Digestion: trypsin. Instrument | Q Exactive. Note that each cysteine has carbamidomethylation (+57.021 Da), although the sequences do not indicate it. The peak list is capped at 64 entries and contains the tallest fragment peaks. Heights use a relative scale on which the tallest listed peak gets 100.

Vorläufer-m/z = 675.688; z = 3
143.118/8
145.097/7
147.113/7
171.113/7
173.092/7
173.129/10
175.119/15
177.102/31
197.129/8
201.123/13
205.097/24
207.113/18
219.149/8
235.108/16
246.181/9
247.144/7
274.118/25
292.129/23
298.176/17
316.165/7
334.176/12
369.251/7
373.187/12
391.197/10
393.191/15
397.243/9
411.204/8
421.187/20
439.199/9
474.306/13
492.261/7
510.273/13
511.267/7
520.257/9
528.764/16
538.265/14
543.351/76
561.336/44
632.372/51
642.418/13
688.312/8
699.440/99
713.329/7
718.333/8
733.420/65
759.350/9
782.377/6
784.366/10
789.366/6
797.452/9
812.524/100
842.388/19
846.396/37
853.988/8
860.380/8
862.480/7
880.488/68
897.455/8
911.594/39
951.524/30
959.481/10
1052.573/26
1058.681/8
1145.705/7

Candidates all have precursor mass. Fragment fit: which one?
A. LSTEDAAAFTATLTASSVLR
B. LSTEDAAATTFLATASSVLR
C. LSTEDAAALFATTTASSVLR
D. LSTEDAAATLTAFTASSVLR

The peptide is LSTEDAAATLTAFTASSVLR (D).

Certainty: 99%
Peak labels: 173.129: a2 | 175.119: y1 | 201.123: b2 | 391.197: int(AFTA) | 474.306: y4 | 561.336: y5 | 632.372: y6 | 688.312: b7 | 733.420: y7 | 759.350: b8 | 842.388: b9-H2O | 862.480: y8-H2O | 880.488: y8 | 951.524: y9 | 1052.573: y10